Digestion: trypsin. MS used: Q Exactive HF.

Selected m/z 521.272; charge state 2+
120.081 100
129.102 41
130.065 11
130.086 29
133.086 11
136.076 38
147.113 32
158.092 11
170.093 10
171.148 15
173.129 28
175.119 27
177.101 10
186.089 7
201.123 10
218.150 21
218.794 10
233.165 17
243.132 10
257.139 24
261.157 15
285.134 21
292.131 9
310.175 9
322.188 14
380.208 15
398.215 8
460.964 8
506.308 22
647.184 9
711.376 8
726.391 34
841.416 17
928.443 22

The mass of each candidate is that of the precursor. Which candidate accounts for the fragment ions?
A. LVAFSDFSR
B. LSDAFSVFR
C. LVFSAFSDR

Final answer: B, LSDAFSVFR.

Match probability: 0.99
Peak labels:
immonium F	120.08
y1-NH3	158.09
a2	173.13
y1	175.12
b2	201.12
y2	322.19
y6	726.39
y7	841.42
y8	928.44